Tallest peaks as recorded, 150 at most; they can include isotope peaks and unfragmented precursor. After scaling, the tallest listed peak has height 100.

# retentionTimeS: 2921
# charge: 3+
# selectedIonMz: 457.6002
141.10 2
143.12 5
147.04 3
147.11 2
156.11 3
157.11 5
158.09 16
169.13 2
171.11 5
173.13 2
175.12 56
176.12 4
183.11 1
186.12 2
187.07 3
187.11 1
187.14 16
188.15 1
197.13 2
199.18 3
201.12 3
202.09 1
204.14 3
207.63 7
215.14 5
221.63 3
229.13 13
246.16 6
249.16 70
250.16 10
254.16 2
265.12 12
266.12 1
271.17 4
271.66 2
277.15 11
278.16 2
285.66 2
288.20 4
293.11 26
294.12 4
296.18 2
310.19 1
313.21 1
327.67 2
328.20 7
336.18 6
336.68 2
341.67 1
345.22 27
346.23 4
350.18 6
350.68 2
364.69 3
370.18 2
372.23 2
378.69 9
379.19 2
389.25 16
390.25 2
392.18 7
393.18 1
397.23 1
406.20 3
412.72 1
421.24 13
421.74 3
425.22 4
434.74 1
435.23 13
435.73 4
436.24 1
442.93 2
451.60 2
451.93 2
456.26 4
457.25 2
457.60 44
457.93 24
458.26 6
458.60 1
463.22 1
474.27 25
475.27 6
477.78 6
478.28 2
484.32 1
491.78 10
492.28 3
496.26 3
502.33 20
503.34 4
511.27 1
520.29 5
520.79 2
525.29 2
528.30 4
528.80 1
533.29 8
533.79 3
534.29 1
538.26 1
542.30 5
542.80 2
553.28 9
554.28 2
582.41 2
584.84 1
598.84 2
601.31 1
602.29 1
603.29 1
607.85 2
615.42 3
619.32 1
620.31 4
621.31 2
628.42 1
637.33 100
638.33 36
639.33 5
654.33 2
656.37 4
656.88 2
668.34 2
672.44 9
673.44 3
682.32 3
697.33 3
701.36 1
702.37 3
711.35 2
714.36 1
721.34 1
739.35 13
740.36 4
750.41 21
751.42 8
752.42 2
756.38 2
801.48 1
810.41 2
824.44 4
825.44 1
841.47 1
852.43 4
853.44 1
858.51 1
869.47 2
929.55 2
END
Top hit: RREAGEGLLTLR
Confidence: confident
Also possible: none
PTMs: none
Calculated mass: 1369.7790 Da
Intensity explained: 38%
Cleavages seen: 11 of 11
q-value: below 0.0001
From protein: Epidermal growth factor receptor kinase substrate 8-like protein 1 (EPS8L1, A0A9L0RE96)
Species: Equus caballus
Precursor neutral mass: 1369.779 Da
Annotated peaks: 157.11 (b2(2+)), 158.09 (y1-NH3), 175.12 (y1), 176.12 (y1 13C), 186.12 (y3-H2O(2+)), 221.63 (b3(2+)), 271.17 (y2-NH3), 285.66 (b5(2+)), 288.20 (y2), 296.18 (b2-NH3), 313.21 (b2), 341.67 (b6-NH3(2+)), 350.18 (b6(2+)), 350.68 (b6(2+) 13C), 370.18 (b7-NH3(2+)), 372.23 (y3-NH3), 378.69 (b7(2+)), 379.19 (b7(2+) 13C), 389.25 (y3), 390.25 (y3 13C), 425.22 (b3-NH3), 435.23 (b8(2+)), 435.73 (b8(2+) 13C), 436.24 (b8(2+) 13C2), 451.60 (precursor-H2O(3+)), 451.93 (precursor-NH3(3+)), 457.60 (precursor(3+)), 457.93 (precursor(3+) 13C), 458.26 (precursor(3+) 13C2), 458.60 (precursor(3+) 13C3), 484.32 (y4-H2O), 491.78 (b9(2+)), 492.28 (b9(2+) 13C), 496.26 (b4-NH3), 502.33 (y4), 503.34 (y4 13C), 533.29 (b10-H2O(2+)), 533.79 (b10-H2O(2+) 13C), 542.30 (b10(2+)), 542.80 (b10(2+) 13C), 553.28 (b5-NH3), 554.28 (b5-NH3 13C), 598.84 (b11(2+)), 607.85 (y11(2+)), 615.42 (y5), 672.44 (y6), 673.44 (y6 13C), 682.32 (b6-NH3), 739.35 (b7-NH3), 740.36 (b7-NH3 13C), 756.38 (b7), 801.48 (y7), 841.47 (a8), 852.43 (b8-NH3), 853.44 (b8-NH3 13C), 858.51 (y8), 869.47 (b8), 929.55 (y9)
Looks chimeric with: YLYEVAR, charge 2, m/z 457.24; its peaks: 246.16 (y2), 277.15 (b2), 345.22 (y3), 474.27 (y4), 637.33 (y5), 750.41 (y6)

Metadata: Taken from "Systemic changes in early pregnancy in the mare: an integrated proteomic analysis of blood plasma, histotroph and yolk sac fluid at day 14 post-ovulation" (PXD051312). This one is from Equus caballus. Peptides were generated by digestion with trypsin. Fragmentation was done with HCD.